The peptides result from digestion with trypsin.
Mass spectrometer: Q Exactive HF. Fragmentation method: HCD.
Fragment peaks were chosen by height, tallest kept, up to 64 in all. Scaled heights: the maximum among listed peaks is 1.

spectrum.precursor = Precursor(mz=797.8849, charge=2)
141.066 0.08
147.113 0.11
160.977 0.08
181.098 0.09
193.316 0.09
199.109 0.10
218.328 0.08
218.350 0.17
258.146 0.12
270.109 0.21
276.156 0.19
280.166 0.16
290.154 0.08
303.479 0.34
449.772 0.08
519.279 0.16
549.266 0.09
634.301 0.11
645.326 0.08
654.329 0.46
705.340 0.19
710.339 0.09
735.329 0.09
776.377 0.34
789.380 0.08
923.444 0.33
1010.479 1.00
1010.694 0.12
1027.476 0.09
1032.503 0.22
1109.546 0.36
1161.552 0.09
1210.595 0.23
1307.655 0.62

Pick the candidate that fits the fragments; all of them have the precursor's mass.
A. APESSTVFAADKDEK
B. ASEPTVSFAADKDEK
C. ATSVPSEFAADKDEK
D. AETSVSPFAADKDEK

Which one? B, ASEPTVSFAADKDEK.

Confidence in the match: very high
Peak assignments:
147.113	y1+ +K
276.156	y2+ +E
519.279	y4+ +KD
634.301	y5+ +D
705.340	y6+ +A
776.377	y7+ +A
923.444	y8+ +F
1010.479	y9+ +S
1109.546	y10+ +V
1210.595	y11+ +T
1307.655	y12+ +P
654.329	y12++
258.146	y2-H2O+
645.326	y12-H2O++
710.339	y13-NH3++
141.066	b2-H2O+
270.109	b3-H2O+
789.380	precursor-NH3++
181.098	internal-PT-H2O
199.109	internal-PT